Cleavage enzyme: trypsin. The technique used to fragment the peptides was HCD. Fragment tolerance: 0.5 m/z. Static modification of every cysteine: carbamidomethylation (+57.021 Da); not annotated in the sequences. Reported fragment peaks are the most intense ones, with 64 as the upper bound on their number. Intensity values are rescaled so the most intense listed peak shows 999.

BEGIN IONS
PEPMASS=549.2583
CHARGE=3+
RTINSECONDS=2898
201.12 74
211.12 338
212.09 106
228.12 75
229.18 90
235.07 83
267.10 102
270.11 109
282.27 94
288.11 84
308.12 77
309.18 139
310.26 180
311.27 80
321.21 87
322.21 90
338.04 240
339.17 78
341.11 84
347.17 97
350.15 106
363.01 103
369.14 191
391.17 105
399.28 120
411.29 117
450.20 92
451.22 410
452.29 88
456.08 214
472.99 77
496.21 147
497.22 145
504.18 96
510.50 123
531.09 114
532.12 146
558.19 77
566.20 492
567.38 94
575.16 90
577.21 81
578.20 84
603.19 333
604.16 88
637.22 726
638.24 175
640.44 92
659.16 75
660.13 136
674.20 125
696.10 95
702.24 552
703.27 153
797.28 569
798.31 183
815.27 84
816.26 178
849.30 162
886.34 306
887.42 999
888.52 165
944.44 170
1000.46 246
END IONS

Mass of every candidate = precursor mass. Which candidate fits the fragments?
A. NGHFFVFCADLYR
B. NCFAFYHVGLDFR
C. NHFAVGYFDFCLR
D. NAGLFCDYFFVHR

A - NGHFFVFCADLYR. b and y ions matched: 14 for A, 4 for B, 3 for C and 3 for D.

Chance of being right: 0.99
Ions assigned: y2 = 338.04 | y3 = 451.22 | y4 = 566.20 | y5 = 637.22 | y6 = 797.28 | y6++ = 399.28 | y7 = 944.44 | y7++ = 472.99 | b3 = 309.18 | b4 = 456.08 | b5 = 603.19 | b6 = 702.24 | b7 = 849.30 | b8-H2O++ = 496.21 | a5 = 575.16 | y3 13C = 452.29 | y4 13C = 567.38 | b5 13C = 604.16 | y5 13C = 638.24 | b6 13C = 703.27 | y6 13C = 798.31